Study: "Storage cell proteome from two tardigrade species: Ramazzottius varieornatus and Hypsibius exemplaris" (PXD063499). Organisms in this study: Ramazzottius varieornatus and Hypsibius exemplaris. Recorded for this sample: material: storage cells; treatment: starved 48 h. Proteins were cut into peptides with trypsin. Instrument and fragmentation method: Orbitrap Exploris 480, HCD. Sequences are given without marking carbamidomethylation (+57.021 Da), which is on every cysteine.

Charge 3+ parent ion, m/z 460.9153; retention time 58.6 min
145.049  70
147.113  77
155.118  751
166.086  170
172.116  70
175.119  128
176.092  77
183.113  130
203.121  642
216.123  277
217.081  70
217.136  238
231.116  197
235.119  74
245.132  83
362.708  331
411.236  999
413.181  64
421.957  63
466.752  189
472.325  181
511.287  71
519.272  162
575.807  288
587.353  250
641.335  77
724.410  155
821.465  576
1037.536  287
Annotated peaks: 175.119 is y1, 203.121 is a2, 217.081 is internal SE, 217.136 is internal MI-CO, 231.116 is b2, 235.119 is internal PH, 245.132 is internal MI, 362.708 is y6^2+, 411.236 is y7^2+, 466.752 is y8-H2O^2+, 472.325 is y4, 519.272 is y9^2+, 587.353 is y5, 641.335 is y11^2+, 724.410 is y6, 821.465 is y7, 1037.536 is y9
Sequence: VMISEPHDALIR
Assignment confidence: 0.99
Modified residues: none | Monoisotopic mass: 1379.7231 Da | Precursor error: +0.7 ppm | Protein match: Enoyl reductase (ER) domain-containing protein (RvY_06986-1, A0A1D1V0F7) | Residues: 53-64